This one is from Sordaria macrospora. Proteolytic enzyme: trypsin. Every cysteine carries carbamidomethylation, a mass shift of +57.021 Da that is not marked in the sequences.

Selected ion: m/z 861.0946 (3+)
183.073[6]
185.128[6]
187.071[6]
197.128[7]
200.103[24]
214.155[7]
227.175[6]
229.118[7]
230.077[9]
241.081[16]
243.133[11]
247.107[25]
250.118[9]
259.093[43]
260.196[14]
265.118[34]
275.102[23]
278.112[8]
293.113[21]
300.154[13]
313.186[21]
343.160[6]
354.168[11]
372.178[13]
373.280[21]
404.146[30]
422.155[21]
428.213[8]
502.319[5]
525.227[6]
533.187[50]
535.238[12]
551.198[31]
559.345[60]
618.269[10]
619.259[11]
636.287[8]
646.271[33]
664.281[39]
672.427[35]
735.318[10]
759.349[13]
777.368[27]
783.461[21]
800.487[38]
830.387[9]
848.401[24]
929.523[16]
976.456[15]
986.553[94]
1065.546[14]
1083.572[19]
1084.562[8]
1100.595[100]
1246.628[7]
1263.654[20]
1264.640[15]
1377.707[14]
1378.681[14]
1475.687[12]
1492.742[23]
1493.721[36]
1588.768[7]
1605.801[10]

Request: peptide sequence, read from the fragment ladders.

The precursor ion at m/z 861.0946 carries charge 3+, so its neutral mass is 2580.262 Da.

y ions read from the C-terminal end; the starting point is water plus a proton (19.018):
y2 260.196: +241.178 = possibly K + L/I (order not shown)
y3 373.280: +113.084 = L/I
y4 502.319: +129.039 = E
y5 559.345: +57.026 = G
y6 672.427: +113.082 = L/I
y7 800.487: +128.060 = Q
y8 929.523: +129.036 = E
y9 986.553: +57.030 = G
y10 1100.595: +114.042 = N
y11 1263.654: +163.059 = Y
y12 1377.707: +114.053 = N
y13 1492.742: +115.035 = D
Spacing between the final y ion and MH+: 1088.53 = a stretch of undetermined residues

From a start of one proton (1.007), the b ions read from the N-terminal end:
b2 293.113: +292.106 = possibly E + Y (order not shown)
b3 422.155: +129.042 = E
b4 551.198: +129.043 = E
b5 664.281: +113.083 = L/I
b6 777.368: +113.087 = L/I
b7 848.401: +71.033 = A
b8 976.456: +128.055 = Q

Joining the ladders at b 976.456 and y 1492.742: 113.08 = L/I

Partial sequence: (292.106 Da)EELLAQLDNYNGEQLGEL(241.178 Da). Read L as L or I.

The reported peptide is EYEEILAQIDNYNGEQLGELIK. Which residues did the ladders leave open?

- EY: calculated 292.106, observed 292.106
- IK: calculated 241.179, observed 241.178
Total: 2580.260 Da calculated, 2580.262 Da from the precursor.

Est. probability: 99%
Interpreted peaks: LA internal = 185.128, GE internal = 187.071, AQ internal = 200.103, IL internal = 227.175, ID internal = 229.118, DN internal = 230.077, EE-H2O internal = 241.081, EI internal = 243.133, NY-CO internal = 250.118, EE internal = 259.093, y2 = 260.196, a2 = 265.118, b2-H2O = 275.102, NY internal = 278.112, b2 = 293.113, LGE internal = 300.154, LAQ internal = 313.186, IDN internal = 343.160, EEI-H2O internal = 354.168, EEI internal = 372.178, y3 = 373.280, b3-H2O = 404.146, b3 = 422.155, AQID internal = 428.213, y4 = 502.319, b4-H2O = 533.187, YEEI internal = 535.238, b4 = 551.198, y5 = 559.345, a5 = 636.287, b5-H2O = 646.271, b5 = 664.281, y6 = 672.427, b6-H2O = 759.349, b6 = 777.368, y7-NH3 = 783.461, y7 = 800.487, b7-H2O = 830.387, b7 = 848.401, y8 = 929.523, b8 = 976.456, y9 = 986.553, y10-NH3 = 1083.572, y10 = 1100.595, y11-NH3 = 1246.628, y11 = 1263.654, y12 = 1377.707, y13-NH3 = 1475.687, y13 = 1492.742, y14-NH3 = 1588.768, y14 = 1605.801